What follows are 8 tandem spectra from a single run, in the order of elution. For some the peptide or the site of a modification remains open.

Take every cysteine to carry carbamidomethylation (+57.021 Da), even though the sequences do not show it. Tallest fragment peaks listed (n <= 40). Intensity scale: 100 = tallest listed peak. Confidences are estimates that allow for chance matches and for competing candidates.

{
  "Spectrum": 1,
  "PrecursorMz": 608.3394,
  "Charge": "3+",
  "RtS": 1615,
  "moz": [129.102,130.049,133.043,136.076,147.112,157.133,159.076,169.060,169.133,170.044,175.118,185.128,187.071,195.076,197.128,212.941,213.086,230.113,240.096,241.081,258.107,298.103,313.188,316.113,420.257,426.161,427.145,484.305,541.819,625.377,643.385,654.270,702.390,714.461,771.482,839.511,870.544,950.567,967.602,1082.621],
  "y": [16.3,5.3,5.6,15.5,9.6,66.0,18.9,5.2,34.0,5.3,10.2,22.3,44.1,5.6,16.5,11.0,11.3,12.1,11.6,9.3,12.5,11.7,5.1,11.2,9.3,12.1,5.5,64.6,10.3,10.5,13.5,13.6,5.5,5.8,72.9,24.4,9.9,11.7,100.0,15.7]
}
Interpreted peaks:
129.102 → y1-H2O
147.112 → y1
157.133 → a2
159.076 → internal EG-CO
169.060 → internal EG-H2O
169.133 → internal PV-CO
185.128 → b2
187.071 → internal EG
197.128 → internal PV
213.086 → internal DP
230.113 → internal QE-CO
240.096 → internal QE-H2O
258.107 → internal QE
298.103 → internal EGE-H2O
313.188 → b3
316.113 → internal EGE
484.305 → y9^2
541.819 → y10^2
714.461 → y6
771.482 → y7
870.544 → y8
950.567 → y9-NH3
967.602 → y9
1082.621 → y10
Proposed sequence: ALQEGEIDPVGAKRP[+15.9949]VK
P(correct): 0.65

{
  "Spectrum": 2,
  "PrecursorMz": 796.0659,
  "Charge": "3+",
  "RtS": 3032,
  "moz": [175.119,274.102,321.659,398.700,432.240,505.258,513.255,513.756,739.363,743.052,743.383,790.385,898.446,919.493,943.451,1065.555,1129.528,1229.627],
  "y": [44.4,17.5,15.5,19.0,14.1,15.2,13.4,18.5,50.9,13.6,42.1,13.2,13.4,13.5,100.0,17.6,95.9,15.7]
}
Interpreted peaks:
175.119 → y1
274.102 → b3
321.659 → y5^2
398.700 → y7^2
505.258 → y4
739.363 → y6
943.451 → y8
1129.528 → y9
Proposed sequence: SGEAADRDRLAIWFGPHCVAR via the M+2 peak
P(correct): 0.85
Modified residues: only the fixed ones | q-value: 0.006 | Order taken from the database: S1-E3, A4-I12, C18-A20

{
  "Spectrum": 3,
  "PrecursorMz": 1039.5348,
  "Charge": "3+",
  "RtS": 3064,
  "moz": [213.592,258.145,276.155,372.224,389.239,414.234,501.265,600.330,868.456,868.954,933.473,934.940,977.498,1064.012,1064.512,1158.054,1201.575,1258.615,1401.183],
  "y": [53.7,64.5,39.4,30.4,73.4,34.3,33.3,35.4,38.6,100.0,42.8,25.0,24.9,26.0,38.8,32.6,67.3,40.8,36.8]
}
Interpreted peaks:
258.145 → y2-H2O
276.155 → y2
372.224 → b4
389.239 → y3
414.234 → internal VKGE
501.265 → b5
600.330 → b6
868.456 → y15^2
868.954 → y15^2 M+1
977.498 → b18^2
1064.012 → y18^2
1064.512 → y18^2 M+1
1158.054 → y20^2
1201.575 → y21^2
Proposed sequence: SVKGEVISSTFDEPPSRHVQVSEMVIEK via the M+2 peak
P(correct): 0.80
Alternatives: SVKGEVISSTFDEPPSRHVQ[+0.9840]VSEMVIEK via the M+1 peak [0.10]
Either deamidation, or the instrument picked a heavier isotope.

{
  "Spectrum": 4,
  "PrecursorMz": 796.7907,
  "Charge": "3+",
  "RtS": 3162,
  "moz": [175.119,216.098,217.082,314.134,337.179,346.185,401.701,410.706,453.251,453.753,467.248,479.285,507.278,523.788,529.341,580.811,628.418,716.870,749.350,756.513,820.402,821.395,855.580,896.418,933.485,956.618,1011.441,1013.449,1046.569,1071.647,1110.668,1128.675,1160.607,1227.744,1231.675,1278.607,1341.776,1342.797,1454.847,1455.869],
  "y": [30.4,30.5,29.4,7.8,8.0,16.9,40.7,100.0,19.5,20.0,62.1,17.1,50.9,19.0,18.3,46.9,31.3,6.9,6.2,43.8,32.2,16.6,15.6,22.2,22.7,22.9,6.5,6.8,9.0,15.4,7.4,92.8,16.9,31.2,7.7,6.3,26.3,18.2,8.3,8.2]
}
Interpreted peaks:
175.119 → y1
217.082 → internal SE
314.134 → internal PSE
337.179 → b6-H2O^2
346.185 → b6^2
401.701 → b7-H2O^2
410.706 → b7^2
467.248 → b8^2
479.285 → a4
507.278 → b4
523.788 → b9^2
529.341 → y4
580.811 → b10^2
628.418 → y5
756.513 → y6
820.402 → b7
855.580 → y7
933.485 → b8
956.618 → y8
1046.569 → b9
1071.647 → y9
1110.668 → y10-H2O
1128.675 → y10
1160.607 → b10
1227.744 → y11
1341.776 → y12
1454.847 → y13
Proposed sequence: RVNHPSEILNVGDTVKVQIIR via the M+1 peak
P(correct): 0.99
Modified residues: none | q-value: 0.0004 | Order taken from the database: R1-H4, P5-S6, Q18-I20

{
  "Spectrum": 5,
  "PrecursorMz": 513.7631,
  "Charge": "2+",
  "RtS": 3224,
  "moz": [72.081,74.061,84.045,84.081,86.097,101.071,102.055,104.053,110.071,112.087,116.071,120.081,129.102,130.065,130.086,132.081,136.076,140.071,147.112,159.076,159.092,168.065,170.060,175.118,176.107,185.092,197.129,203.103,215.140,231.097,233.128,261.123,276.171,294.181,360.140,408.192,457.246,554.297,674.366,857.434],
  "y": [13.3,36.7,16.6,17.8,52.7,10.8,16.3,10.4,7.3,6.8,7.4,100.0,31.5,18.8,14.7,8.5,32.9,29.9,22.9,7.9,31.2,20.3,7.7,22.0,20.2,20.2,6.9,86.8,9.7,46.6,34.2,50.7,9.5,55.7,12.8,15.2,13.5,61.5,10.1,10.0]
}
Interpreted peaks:
74.061 → a1
84.045 → imm(E-H2O)
84.081 → imm(K-NH3)
86.097 → imm(L/I)
102.055 → imm(E)
120.081 → imm(F)
129.102 → y1-H2O
130.086 → y1-NH3
136.076 → imm(Y)
147.112 → y1
203.103 → a2
231.097 → b2
233.128 → internal PY-CO
261.123 → internal PY
276.171 → y2-H2O
294.181 → y2
360.140 → b3
408.192 → internal PYF
457.246 → y3
554.297 → y4
Proposed sequence: TEEIPYFK
P(correct): 0.99
Modified residues: none | Precursor mass error: +4.6 ppm | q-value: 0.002 | Order taken from the database: T1-E2

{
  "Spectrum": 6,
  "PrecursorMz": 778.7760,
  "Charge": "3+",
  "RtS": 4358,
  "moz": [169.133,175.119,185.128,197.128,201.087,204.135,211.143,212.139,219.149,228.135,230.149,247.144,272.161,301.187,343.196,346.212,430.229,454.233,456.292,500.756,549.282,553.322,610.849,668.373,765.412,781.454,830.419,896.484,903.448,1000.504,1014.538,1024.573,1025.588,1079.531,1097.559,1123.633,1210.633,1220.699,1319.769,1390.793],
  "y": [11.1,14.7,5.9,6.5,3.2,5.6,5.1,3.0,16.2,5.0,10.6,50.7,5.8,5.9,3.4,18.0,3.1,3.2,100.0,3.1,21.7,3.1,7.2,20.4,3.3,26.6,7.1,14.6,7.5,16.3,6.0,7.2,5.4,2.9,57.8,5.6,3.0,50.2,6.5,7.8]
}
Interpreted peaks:
175.119 → y1
211.143 → internal LP
272.161 → y5^2
343.196 → y7^2
456.292 → y4
500.756 → y9^2
549.282 → y10^2
610.849 → b12-NH3^2
668.373 → y7-NH3
896.484 → b17^2
1000.504 → y9
1079.531 → y10-H2O
1097.559 → y10
1210.633 → y11
1220.699 → b12-NH3
Proposed sequence: RLLAGQ[+0.9840]SGLRALPEWAASLPAR
P(correct): 0.45
Alternatives: RLLAGQSGLRALPEWAASLPAR via the M+1 peak [0.05]
Either deamidation, or the instrument picked a heavier isotope.

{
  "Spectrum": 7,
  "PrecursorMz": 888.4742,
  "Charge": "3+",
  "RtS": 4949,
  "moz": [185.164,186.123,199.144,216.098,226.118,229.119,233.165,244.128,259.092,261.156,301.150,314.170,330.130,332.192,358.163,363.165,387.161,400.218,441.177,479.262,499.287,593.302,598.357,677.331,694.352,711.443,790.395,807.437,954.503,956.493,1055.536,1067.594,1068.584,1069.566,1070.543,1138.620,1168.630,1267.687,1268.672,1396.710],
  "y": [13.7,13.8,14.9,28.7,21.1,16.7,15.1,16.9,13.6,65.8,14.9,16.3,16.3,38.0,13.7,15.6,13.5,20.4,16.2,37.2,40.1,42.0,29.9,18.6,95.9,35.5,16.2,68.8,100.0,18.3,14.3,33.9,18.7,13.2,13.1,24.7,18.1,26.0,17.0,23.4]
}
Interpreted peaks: none
Proposed sequence: none found

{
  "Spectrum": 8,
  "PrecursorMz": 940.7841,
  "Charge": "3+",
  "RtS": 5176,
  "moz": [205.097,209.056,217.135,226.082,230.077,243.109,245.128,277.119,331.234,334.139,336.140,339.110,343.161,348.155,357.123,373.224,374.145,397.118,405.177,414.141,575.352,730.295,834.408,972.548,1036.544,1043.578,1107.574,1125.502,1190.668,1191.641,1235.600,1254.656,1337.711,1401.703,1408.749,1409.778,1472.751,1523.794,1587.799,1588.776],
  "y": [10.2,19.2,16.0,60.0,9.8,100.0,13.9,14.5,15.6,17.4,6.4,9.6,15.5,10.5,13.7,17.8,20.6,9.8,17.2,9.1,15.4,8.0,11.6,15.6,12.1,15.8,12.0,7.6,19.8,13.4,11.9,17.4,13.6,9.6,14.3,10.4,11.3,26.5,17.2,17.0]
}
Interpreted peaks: none
Proposed sequence: unknown

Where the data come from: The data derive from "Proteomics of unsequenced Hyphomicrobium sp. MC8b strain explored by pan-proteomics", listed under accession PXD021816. organism=Hyphomicrobium sp. MC8b. Sample details: strain: MC8b; material: cells; medium: mineral minimal medium; time: exponential phase; genome: PRJEB40967. Enzyme used for proteolysis: trypsin. Instrument used: Q Exactive HF.